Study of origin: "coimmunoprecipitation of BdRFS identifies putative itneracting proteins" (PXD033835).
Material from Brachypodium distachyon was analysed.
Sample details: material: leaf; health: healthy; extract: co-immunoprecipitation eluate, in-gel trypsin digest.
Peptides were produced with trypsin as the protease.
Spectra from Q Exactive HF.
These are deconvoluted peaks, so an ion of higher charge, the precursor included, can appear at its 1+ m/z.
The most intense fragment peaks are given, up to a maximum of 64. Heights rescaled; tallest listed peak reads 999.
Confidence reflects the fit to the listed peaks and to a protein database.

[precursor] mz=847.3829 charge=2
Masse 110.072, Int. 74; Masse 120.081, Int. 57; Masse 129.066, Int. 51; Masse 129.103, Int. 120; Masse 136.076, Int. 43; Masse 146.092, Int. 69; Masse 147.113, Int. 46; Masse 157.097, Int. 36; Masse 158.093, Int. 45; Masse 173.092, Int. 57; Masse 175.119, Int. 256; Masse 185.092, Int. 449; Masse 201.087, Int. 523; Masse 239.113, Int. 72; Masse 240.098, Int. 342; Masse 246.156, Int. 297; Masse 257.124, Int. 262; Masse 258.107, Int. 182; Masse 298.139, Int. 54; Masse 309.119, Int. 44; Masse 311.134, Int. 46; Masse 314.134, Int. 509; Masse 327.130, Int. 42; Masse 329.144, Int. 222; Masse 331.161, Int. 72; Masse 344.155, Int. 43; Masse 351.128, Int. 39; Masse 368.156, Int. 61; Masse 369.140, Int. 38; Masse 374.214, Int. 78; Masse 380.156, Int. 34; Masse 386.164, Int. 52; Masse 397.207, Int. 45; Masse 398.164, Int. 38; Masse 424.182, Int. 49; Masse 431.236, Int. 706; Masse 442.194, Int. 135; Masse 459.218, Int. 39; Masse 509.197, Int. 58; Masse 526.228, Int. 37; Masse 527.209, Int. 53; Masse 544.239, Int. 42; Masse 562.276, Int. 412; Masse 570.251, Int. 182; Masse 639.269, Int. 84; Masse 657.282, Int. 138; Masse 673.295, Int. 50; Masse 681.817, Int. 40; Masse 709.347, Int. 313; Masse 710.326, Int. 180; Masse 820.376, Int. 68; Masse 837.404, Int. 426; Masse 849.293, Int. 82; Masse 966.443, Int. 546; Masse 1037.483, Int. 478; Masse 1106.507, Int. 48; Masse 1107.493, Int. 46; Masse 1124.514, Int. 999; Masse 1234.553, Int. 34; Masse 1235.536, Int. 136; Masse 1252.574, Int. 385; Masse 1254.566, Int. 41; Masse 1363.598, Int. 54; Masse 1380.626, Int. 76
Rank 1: [Acetyl]-AAEQQSAEQFMGQAR
Match confidence: high, 99%
Elemental formula: C69H108N22O26S | Calculated monoisotopic mass: 1692.7526 Da | Explained intensity: 86% | Cleavages seen: 13 of 14 | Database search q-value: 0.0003 | Protein match: Aminopeptidase (LOC100827486, I1HYR8) | Position in protein: 2-16 | Protein's organism: Brachypodium distachyon | Observed mass: 1692.751 Da | Stretches of unproven order: A1-A2
Marked peaks:
175.12: y1 +R
246.16: y2 +A
374.21: y3 +Q
431.24: y4 +G
562.28: y5 +M
709.35: y6 +F
837.40: y7 +Q
966.44: y8 +E
1037.48: y9 +A
1124.51: y10 +S
1252.57: y11 +Q
1380.63: y12 +Q
185.09: b2 +[Acetyl]-AA
314.13: b3 +E
442.19: b4 +Q
570.25: b5 +Q
657.28: b6 +S
158.09: y1-NH3
820.38: y7-NH3
1106.51: y10-H2O
1107.49: y10-NH3
1234.55: y11-H2O
1235.54: y11-NH3
1363.60: y12-NH3
681.82: y12-H2O²⁺
424.18: b4-H2O
639.27: b6-H2O
157.10: a2
173.09: int(AE-CO)
201.09: int(AE)
240.10: int(EQ-H2O)
257.12: int(QQ)
258.11: int(EQ)
311.13: int(AEQ-H2O)
329.14: int(AEQ)
344.16: int(QQS)
368.16: int(EQQ-H2O)
386.16: int(EQQ)
120.08: F immonium